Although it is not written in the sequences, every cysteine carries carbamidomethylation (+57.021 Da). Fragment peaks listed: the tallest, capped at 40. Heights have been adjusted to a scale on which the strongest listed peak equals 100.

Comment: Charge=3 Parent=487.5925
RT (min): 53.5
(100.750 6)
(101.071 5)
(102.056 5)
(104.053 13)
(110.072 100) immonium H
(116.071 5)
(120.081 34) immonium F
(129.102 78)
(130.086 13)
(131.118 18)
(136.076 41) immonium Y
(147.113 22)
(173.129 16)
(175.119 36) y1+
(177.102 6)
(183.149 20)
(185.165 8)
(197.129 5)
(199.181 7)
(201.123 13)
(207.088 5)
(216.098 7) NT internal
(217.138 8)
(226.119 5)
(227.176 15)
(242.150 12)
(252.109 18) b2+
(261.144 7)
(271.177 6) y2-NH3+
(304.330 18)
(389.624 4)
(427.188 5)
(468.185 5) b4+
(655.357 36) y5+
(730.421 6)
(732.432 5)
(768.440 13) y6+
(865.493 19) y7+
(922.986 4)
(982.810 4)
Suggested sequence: HNTDKPLGFYIR, probability 0.99
Formula: C67H101N19O18
Precursor neutral mass: 1459.756 Da
Order not shown by the fragments: H1-N2, T3-D4, G8-I11

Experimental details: Digestion: trypsin. Mass spectrometer: Q Exactive.